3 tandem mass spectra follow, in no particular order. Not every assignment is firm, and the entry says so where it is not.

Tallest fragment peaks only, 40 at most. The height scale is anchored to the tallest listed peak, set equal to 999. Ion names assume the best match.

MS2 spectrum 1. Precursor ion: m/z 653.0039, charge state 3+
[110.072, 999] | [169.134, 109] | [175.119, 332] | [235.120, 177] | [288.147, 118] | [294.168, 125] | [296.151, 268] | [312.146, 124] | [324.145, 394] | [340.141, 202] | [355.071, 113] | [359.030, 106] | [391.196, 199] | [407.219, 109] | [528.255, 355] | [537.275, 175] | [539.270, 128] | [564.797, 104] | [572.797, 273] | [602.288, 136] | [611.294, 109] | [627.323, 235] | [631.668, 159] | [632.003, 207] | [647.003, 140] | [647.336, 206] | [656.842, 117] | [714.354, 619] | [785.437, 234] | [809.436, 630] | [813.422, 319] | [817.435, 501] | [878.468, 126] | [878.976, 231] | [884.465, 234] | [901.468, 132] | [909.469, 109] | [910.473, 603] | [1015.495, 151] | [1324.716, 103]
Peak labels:
mz,ion
175.119,y(1)
391.196,y(3)
528.255,y(4)
627.323,y(5)
884.465,y(8)
817.435,y(14) 2+
910.473,y(15) 2+
324.145,b(2)
714.354,b(5)
813.422,b(6)
407.219,b(6) 2+
537.275,b(8) 2+
572.797,b(9) 2+
901.468,y(15)-H2O 2+
909.469,b(7)-NH3
656.842,b(11)-H2O 2+
296.151,a(2)
785.437,a(6)
631.668,prec-CH4SO 3+
647.003,prec-H2O 3+
647.336,prec-NH3 3+
294.168,int. HR
110.072,Imm-H
632.003,prec-CH4SO 3+ 13C
ID: HWHRPVLM[+15.9949]AVSVHSER
ID confidence: possible
Other contenders: HW[+15.9949]HRPVLMAVSVHSER, possible; HWH[+15.9949]RPVLMAVSVHSER, unlikely
Positional isomers that this scan does not fully resolve.
Protein: Epithelial sodium channel subunit delta (SCNN1D, P51172); Taxon: Homo sapiens

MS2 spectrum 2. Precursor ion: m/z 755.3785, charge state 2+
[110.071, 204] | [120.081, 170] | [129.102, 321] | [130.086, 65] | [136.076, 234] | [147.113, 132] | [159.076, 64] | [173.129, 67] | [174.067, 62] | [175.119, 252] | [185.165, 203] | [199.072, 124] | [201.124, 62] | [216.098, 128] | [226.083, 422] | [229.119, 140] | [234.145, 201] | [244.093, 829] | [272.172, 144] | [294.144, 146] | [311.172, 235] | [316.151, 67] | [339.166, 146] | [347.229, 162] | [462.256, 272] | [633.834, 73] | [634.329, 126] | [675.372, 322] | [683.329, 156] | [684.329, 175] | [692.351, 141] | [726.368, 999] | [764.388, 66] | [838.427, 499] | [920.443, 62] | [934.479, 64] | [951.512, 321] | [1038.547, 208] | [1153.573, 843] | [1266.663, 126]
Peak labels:
mz,ion
147.113,y(1)
234.145,y(2)
347.229,y(3)
462.256,y(4)
675.372,y(6)
838.427,y(7)
951.512,y(8)
1038.547,y(9)
1153.573,y(10)
1266.663,y(11)
633.834,y(11) 2+
244.093,b(2)
129.102,y(1)-H2O
130.086,y(1)-NH3
226.083,b(2)-H2O
339.166,b(3)-H2O
216.098,a(2)
173.129,int. SL-CO
201.124,int. SL
229.119,int. ID
316.151,int. IDS
136.076,Imm-Y
ID: ENIDSLYNVN[+0.9840]LSK
ID confidence: confident
Protein: Epithelial sodium channel subunit delta (SCNN1D, P51172); Taxon: Homo sapiens

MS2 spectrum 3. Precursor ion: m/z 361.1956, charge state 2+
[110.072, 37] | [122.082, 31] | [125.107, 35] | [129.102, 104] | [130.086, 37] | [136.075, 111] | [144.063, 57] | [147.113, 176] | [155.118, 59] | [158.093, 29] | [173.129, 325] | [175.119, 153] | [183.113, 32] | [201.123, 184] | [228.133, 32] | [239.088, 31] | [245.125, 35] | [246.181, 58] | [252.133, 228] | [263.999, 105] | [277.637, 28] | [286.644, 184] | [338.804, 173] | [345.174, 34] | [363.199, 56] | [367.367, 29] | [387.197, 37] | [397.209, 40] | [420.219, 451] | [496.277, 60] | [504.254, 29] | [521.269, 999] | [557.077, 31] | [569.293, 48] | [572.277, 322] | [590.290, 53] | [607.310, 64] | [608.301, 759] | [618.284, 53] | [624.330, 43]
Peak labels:
mz,ion
175.119,y(1)
363.199,y(3)
420.219,y(4)
521.269,y(5)
608.301,y(6)
201.123,b(2)
158.093,y(1)-NH3
245.125,y(2)-NH3
252.133,y(5)-H2O 2+
590.290,y(6)-H2O
183.113,b(2)-H2O
173.129,a(2)
ID: LSTGTSR
ID confidence: confident
Protein: Epithelial sodium channel subunit delta (SCNN1D, P51172); Taxon: Homo sapiens

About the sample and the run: Sample from Homo sapiens. Proteolysis: trypsin. How were the ions fragmented? By HCD.